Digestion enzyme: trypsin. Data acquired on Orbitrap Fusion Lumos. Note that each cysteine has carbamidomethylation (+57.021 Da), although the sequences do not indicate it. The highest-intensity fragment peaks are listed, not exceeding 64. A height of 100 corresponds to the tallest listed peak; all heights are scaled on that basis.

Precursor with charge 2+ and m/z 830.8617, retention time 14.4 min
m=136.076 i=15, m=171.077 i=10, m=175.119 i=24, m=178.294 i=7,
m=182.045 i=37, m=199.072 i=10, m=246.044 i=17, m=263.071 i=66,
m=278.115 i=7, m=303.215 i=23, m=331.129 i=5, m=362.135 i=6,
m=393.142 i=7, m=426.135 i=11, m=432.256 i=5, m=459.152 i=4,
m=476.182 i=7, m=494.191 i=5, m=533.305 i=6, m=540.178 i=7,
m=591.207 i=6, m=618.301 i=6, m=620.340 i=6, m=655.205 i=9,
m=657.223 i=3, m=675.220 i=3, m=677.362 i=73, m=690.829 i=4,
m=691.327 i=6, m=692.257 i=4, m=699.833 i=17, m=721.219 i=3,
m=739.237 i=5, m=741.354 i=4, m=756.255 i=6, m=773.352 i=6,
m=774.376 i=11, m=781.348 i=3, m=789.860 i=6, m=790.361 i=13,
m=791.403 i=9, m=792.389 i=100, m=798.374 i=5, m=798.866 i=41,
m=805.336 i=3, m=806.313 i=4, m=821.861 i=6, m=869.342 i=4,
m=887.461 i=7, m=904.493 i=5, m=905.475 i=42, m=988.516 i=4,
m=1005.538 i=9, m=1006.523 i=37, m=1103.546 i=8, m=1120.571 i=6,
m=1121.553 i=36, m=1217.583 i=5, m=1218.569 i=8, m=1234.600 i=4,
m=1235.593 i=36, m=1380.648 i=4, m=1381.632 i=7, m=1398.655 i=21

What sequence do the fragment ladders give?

Charge 2+ and m/z 830.8617 put the neutral mass of the precursor at 1659.709 Da.

For the y series, read from the C-terminus and start from water plus a proton (19.018):
y1 175.119: +156.101 = R
y2 303.215: +128.096 = K
y3 432.256: +129.041 = E
y4 533.305: +101.049 = T
y5 620.340: +87.035 = S
y6 677.362: +57.022 = G
y7 792.389: +115.027 = maybe D
y8 905.475: +113.086 = L/I
y9 1006.523: +101.048 = T
y10 1121.553: +115.030 = D
y11 1235.593: +114.040 = N
y12 1398.655: +163.062 = Y
Going from the last y ion to the whole peptide (MH+): 262.06 = possibly D + M(+15.99), or M + M (order not shown)

Take a proton (1.007) as the start and read the b series from the N-terminus:
b2 263.071: +262.064 = possibly D + M(+15.99), or M + M (order not shown)
b3 426.135: +163.064 = Y
b4 540.178: +114.043 = N
b5 655.205: +115.027 = D
b6 756.255: +101.050 = T
b7 869.342: +113.087 = L/I

So far the sequence reads [262.064 Da]YNDTL[115.027 Da]GSTEKR, with masses in place of the unread parts. I and L are not distinguished.

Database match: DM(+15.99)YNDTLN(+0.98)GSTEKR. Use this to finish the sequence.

262.064: DM(+15.99), 262.062 by calculation
115.027: N(+0.98), 115.027 by calculation
The whole peptide comes to 1659.705 Da, against 1659.709 measured.

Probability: 0.99
Fragment assignments: Imm-Y at 136.076; y1 at 175.119; b2-CH4SO at 199.072; b2 at 263.071; int. YN at 278.115; y2 at 303.215; int. NDT at 331.129; b3-CH4SO at 362.135; int. YND at 393.142; b3 at 426.135; y3 at 432.256; b4-CH4SO at 476.182; int. YNDT at 494.191; y4 at 533.305; b4 at 540.178; b5-CH4SO at 591.207; y11(2+) at 618.301; y5 at 620.340; b5 at 655.205; y6 at 677.362; y12-H2O(2+) at 690.829; y12-H2O(2+) 13C at 691.327; b6-CH4SO at 692.257; y12(2+) at 699.833; y13-CH4SO(2+) at 741.354; b6 at 756.255; y13(2+) at 773.352; y7-H2O at 774.376; y7 at 792.389; precursor-CH4SO(2+) at 798.866; b7-CH4SO at 805.336; precursor-H2O(2+) at 821.861; b7 at 869.342; y8-H2O at 887.461; y8 at 905.475; y9-H2O at 988.516; y9 at 1006.523; y10-H2O at 1103.546; y10 at 1121.553; y11-H2O at 1217.583; y11-NH3 at 1218.569; y11 at 1235.593; y12-H2O at 1380.648; y12-NH3 at 1381.632; y12 at 1398.655